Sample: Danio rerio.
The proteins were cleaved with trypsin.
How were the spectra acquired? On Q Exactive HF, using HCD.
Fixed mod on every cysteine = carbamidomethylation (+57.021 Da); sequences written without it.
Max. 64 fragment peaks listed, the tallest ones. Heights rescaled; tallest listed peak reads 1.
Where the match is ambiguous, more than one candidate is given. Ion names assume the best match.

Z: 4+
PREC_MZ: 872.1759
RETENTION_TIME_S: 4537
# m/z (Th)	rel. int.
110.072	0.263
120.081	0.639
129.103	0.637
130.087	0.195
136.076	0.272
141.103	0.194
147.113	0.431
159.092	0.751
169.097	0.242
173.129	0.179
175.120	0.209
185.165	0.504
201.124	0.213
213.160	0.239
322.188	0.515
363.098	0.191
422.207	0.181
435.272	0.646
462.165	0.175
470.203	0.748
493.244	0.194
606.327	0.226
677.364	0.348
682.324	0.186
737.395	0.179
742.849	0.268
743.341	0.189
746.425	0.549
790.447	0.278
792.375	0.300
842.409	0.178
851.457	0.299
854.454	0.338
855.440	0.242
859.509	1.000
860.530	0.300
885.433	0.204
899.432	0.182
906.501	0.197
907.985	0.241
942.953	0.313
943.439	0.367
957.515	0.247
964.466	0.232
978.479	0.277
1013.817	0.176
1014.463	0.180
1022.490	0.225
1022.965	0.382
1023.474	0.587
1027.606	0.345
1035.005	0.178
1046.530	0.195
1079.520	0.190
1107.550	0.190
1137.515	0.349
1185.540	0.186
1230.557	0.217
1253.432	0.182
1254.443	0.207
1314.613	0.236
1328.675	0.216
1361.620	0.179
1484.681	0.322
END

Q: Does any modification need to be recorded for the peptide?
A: No reportable modification.

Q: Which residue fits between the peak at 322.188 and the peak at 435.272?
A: The spacing of 113.084 matches leucine or isoleucine (L/I), whose residue mass is 113.084.

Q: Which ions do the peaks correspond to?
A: y1 +K = 147.113, y7 = 885.433, y8 +H = 1022.490, y9 +Y = 1185.540, y12 +GNQ = 1484.681, y12++ = 742.849, y13++ +V = 792.375, y15++ +DV = 899.432, y16++ +S = 942.953, y17++ +C = 1022.965, y18++ +I = 1079.520, b3 +ALH = 322.188, b4 +I = 435.272, b7 +PDV = 746.425, b8 +L = 859.509, b10 +PA = 1027.606, b12 +WD = 1328.675, y1-H2O = 129.103, y1-NH3 = 130.087, y17-NH3++ = 1014.463, y23-H2O++ = 1361.620, internal-PA-CO = 141.103, internal-PA = 169.097, internal-VL-CO = 185.165, internal-VL = 213.160, internal-CSD = 363.098, internal-CSDV = 462.165, internal-PAWD = 470.203, Imm-H = 110.072, Imm-Y = 136.076, Imm-W = 159.092, y17++ 13C = 1023.474

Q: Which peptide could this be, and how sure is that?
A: ALHIPDVLPAWDICSDVVGNQYHTIYETMK
Assignment confidence: near certain, 99%
Could also be: none close

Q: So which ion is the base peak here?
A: Ion: b8. m/z: 859.509. Corresponds to the first 8 residues (ALHIPDVL), charge 1+.

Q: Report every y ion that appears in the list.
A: y1, y7, y8, y9, y12, y13, y15, y16, y17 and y18.

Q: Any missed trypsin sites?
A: None.